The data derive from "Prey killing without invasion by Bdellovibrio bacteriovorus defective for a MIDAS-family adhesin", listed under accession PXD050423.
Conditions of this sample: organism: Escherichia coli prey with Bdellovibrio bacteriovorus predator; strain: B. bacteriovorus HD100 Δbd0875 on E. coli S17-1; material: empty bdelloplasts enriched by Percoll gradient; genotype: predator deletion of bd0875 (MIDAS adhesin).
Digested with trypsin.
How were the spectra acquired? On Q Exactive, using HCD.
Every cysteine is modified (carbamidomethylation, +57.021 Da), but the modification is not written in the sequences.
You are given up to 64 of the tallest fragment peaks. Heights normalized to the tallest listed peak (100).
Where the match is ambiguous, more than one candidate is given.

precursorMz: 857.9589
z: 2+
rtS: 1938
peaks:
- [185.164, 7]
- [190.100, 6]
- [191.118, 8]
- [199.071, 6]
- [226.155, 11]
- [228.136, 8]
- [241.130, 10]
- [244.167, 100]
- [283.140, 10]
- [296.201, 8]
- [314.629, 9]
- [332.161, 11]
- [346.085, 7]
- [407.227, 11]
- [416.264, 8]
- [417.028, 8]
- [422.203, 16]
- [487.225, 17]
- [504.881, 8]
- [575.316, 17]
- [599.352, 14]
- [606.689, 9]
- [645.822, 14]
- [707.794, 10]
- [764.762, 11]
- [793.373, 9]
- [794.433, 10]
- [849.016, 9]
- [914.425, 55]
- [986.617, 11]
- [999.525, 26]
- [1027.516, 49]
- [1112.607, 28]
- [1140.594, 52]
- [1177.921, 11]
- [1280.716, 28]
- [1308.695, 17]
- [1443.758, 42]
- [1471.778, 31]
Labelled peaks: 226.155 (y2-H2O) | 241.130 (b2-NH3) | 244.167 (y2) | 332.161 (int(PAY)) | 407.227 (y3) | 422.203 (b8 2+) | 487.225 (b5) | 575.316 (y5) | 914.425 (b9) | 999.525 (a10) | 1027.516 (b10) | 1112.607 (y10-NH3) | 1140.594 (b11) | 1308.695 (b13) | 1443.758 (a14) | 1471.778 (b14)
Interpretation: TRGGDVEQALLPAYPK [90%]
Modified residues: none
Chemical formula: C76H123N21O24
Monoisotopic mass: 1713.9050 Da
Error: -1.0 ppm
Explained intensity: 69%
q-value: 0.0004
Measured neutral mass: 1713.903 Da
Residues whose order the peaks leave open: T1-D5, V6-Q8, P12-A13, P15-K16